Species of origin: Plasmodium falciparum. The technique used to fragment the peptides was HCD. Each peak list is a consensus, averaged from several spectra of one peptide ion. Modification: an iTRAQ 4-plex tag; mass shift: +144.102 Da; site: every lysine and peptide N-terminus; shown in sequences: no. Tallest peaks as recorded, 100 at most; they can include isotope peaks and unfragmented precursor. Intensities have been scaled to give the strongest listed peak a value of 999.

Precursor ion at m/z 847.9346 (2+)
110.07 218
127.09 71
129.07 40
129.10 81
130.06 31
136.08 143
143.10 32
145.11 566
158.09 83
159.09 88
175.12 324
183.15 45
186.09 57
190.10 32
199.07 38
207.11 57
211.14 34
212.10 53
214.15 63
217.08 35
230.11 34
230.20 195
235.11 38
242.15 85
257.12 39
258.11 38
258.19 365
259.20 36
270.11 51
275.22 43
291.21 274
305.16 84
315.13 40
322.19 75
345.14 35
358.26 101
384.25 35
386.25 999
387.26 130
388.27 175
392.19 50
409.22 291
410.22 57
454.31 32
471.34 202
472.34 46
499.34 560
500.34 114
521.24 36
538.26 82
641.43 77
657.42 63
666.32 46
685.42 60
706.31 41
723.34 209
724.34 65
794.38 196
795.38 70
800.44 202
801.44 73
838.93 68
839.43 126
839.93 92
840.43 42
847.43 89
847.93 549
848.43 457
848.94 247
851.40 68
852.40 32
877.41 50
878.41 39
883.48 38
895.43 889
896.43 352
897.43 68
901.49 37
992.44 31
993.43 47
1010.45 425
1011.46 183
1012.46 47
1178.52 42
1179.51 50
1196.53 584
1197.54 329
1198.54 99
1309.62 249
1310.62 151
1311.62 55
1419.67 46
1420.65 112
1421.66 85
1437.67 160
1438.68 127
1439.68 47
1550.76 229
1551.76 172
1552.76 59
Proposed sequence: LQIWDTAGQESFR
Assignment confidence: 0.99
Modified residues: only the fixed ones | Calculated mass: 1693.8546 Da | Intensity explained: 86% | Cleavages seen: 12 of 12 | Order taken from the database: none
Explained peaks: y1 +R 175.12, y2 +F 322.19, y3 +S 409.22, y4 +E 538.26, y5 +Q 666.32, y6 +G 723.34, y7 +A 794.38, y8 +T 895.43, y9 +D 1010.45, y10 +W 1196.53, y11 +I 1309.62, y12 +Q 1437.67, b1 +L 258.19, b2 +Q 386.25, b3 +I 499.34, b4 +W 685.42, b5 +D 800.44, b6 +T 901.49, y1-NH3 158.09, y2-NH3 305.16, y3-NH3 392.19, y4-NH3 521.24, y6-NH3 706.31, y8-H2O 877.41, y8-NH3 878.41, y9-H2O 992.44, y9-NH3 993.43, y10-H2O 1178.52, y10-NH3 1179.51, y12-H2O 1419.67, y12-NH3 1420.65, b6-H2O 883.48, a1 230.20, a2 358.26, a3 471.34, a4 657.42, precursor-H2O++ 838.93, precursor-NH3++ 839.43, precursor++ 847.93, int. AG 129.07, int. GQ 186.09, int. DT-H2O 199.07, int. SF-CO 207.11, int. TAG-H2O 212.10, int. QI-CO 214.15, int. DT 217.08, int. TAG 230.11, int. SF 235.11, int. QI 242.15, int. AGQ 257.12, int. QE 258.11, int. GQE 315.13, int. QES 345.14, imm(W) 159.09, tag ion 145.11, b1 iso1 259.20, b2 iso1 387.26, y3 iso1 410.22, a3 iso1 472.34, b3 iso1 500.34, y6 iso1 724.34, y7 iso1 795.38, b5 iso1 801.44, precursor-NH3++ iso1 839.93, precursor-NH3++ iso2 840.43, precursor++ iso1 848.43, precursor++ iso2 848.94, y8 iso1 896.43, y8 iso2 897.43, y9 iso1 1011.46, y9 iso2 1012.46, y10 iso1 1197.54, y10 iso2 1198.54, y11 iso1 1310.62, y11 iso2 1311.62, y12-NH3 iso1 1421.66, y12 iso1 1438.68, y12 iso2 1439.68